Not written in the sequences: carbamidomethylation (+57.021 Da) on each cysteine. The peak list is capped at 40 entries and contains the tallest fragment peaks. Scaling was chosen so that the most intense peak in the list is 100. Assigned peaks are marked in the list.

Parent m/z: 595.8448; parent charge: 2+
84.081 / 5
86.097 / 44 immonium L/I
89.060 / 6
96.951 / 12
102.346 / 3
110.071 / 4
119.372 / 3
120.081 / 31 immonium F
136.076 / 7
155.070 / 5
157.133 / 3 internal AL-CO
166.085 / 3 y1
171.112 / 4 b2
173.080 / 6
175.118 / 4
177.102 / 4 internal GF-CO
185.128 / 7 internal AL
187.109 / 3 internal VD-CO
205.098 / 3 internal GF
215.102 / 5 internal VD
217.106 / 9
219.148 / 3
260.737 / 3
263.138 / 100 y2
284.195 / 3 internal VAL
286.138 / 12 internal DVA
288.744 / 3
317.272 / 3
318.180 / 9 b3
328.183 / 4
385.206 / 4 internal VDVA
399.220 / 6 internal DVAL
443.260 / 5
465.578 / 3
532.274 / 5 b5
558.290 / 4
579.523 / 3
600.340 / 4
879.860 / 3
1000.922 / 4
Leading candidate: LGFVDVALIPF (prob. 98%)
PTMs: none; Elemental formula: C60H91N11O14; Intensity explained: 70%; Bond coverage: 5 of 10; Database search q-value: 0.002; Observed mass: 1189.675 Da; Cleavage: one end was not made by the enzyme

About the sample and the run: Peptides were generated by digestion with trypsin. Fragmentation by HCD.